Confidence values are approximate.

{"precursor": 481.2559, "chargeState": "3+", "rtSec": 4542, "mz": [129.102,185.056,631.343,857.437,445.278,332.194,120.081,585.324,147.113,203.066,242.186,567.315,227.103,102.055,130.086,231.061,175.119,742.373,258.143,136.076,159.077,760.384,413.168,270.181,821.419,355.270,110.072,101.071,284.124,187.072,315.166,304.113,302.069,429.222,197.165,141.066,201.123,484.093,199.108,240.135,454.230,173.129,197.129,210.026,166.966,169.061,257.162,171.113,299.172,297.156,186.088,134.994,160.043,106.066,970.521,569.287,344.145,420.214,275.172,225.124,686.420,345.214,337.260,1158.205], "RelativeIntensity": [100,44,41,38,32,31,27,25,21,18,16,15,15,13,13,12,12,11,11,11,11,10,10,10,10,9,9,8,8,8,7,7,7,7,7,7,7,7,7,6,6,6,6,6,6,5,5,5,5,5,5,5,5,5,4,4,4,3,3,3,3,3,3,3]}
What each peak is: 129.102 y1-H2O; 631.343 y6; 857.437 y8; 445.278 y4; 332.194 y3; 585.324 b5; 147.113 y1; 203.066 a2; 242.186 internal-LK; 567.315 b5-H2O; 227.103 internal-PE; 102.055 imm(E); 130.086 y1-NH3; 231.061 b2; 742.373 y7-H2O; 258.143 y2-NH3; 159.077 internal-EG-CO; 760.384 y7; 413.168 internal-PEGE; 355.270 internal-LKL; 101.071 imm(Q); 284.124 internal-PEG; 187.072 internal-EG; 315.166 y3-NH3; 429.222 y8++; 199.108 internal-PE-CO; 454.230 b4-H2O; 169.061 internal-EG-H2O; 257.162 y2-H2O; 171.113 internal-LG; 299.172 internal-LGQ; 186.088 internal-GQ; 970.521 y9; 344.145 b3; 420.214 y8-H2O++; 275.172 y2
Peptide: DDLKLPEGELGQK (prob. 99%)
Mods: none | Calculated monoisotopic mass: 1440.7460 Da | Mass error: -0.1 ppm | Bond coverage: 10 of 12 | Protein: Eukaryotic translation initiation factor 5A (8034622, Q4PM51) | Taxon: Ixodes scapularis

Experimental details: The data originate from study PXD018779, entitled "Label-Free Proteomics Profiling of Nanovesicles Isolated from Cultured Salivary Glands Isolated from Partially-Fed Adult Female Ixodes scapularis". Origin (species): Ixodes scapularis. Salivary gland culture 24 h in vesicle-free L15C300; vesicles concentrated (300 kDa), sucrose gradient, ultracentrifuged; SDS-PAGE, silver stain, in-gel trypsin/Lys-C digestion, ZipTip; nanoLC C18 180 min gradient, Q Exactive HF DDA. Digestion protease: trypsin. These spectra were measured on Q Exactive HF.